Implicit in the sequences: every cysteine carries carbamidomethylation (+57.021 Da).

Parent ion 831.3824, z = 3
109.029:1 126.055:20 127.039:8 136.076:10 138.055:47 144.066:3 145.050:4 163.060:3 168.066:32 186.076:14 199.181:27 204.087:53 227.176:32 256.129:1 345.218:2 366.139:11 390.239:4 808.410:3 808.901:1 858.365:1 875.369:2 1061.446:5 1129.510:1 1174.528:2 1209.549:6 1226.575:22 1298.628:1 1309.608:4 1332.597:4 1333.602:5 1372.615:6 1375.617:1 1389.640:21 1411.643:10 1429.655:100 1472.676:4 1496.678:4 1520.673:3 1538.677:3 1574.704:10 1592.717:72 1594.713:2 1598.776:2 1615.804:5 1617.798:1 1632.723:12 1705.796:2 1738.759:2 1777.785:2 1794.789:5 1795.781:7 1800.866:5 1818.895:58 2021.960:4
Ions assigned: 136.08 (Imm-Y) | 138.06 (HexNAc fragment oxonium) | 144.07 (HexNAc fragment oxonium) | 168.07 (HexNAc-2H2O oxonium) | 186.08 (HexNAc-H2O oxonium) | 199.18 (a2) | 204.09 (HexNAc oxonium) | 227.18 (b2) | 256.13 (int PGT) | 366.14 (HexHexNAc oxonium) | 390.24 (b3) | 808.41 (Y0²⁺) | 858.37 (y7) | 1129.51 (y10) | 1209.55 (y11-NH3) | 1226.58 (y11) | 1298.63 (b11) | 1372.62 (y12-NH3) | 1389.64 (y12) | 1615.80 (Y0) | 1818.90 (Y1) | 2021.96 (Y2)
Peptide call: IIYPGTLWCGHGNK with an N-glycan of about 876 Da, composition not settled, 0.90
Measured neutral mass: 2491.125 Da

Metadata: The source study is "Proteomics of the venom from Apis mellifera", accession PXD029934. Species sampled: Apis mellifera. The sample: material: crude venom. Protease: trypsin. The spectra were recorded on Q Exactive HF-X.